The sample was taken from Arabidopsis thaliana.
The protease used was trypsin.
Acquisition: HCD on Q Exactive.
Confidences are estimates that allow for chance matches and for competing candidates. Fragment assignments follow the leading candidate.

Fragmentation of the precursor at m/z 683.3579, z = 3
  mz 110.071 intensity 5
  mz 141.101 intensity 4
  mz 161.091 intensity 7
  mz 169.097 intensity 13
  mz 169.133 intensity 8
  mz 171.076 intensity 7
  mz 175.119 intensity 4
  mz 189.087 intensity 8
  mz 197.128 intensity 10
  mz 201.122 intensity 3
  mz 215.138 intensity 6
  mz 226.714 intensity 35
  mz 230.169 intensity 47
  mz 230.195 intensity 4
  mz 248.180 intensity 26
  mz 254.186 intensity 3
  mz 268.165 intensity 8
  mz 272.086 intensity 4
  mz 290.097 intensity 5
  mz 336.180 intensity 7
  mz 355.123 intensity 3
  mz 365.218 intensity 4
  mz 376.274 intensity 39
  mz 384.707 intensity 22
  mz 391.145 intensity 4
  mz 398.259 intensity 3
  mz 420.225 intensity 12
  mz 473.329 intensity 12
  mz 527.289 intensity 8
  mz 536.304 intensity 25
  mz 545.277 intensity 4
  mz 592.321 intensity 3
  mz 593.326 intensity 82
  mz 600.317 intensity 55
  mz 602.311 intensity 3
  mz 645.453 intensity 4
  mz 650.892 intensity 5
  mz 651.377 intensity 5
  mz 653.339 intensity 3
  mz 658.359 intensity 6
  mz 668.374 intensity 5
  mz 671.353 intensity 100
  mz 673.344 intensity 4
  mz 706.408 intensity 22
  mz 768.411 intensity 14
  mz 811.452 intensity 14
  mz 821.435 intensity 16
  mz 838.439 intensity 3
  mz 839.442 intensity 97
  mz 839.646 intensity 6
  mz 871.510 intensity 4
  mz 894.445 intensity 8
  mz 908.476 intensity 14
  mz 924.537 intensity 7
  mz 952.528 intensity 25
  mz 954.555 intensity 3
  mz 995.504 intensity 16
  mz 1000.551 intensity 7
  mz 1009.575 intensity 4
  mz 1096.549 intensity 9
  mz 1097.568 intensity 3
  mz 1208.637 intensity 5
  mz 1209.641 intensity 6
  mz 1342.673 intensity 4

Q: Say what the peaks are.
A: 376.274 = y1, 536.304 = y2, 593.326 = y3, 706.408 = y4, 821.435 = y5, 908.476 = y6, 995.504 = y7, 1096.549 = y8, 1209.641 = y9, 398.259 = b2, 600.317 = b4, 671.353 = b5, 768.411 = b6, 839.442 = b7, 952.528 = b8, 1342.673 = b12, 653.339 = b5-H2O, 811.452 = a7, 924.537 = a8, 141.101 = internal AP-CO, 161.091 = internal TS-CO, 169.097 = internal AP, 171.076 = internal TS-H2O, 189.087 = internal TS, 197.128 = internal IT-H2O, 215.138 = internal IT, 272.086 = internal SSD-H2O, 290.097 = internal SSD, 391.145 = internal TSSD, 230.169 = whole tag, 1097.568 = y8+i

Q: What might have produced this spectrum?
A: [TMT6plex]-PASDAPAITSSDLGC[Carbamidomethyl]K[TMT6plex], 99%

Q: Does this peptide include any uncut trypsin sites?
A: No.

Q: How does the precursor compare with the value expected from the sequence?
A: The error is -7.0 ppm, given a calculated m/z of 683.3627.

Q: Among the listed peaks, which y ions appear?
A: y1, y2, y3, y4, y5, y6, y7, y8 and y9.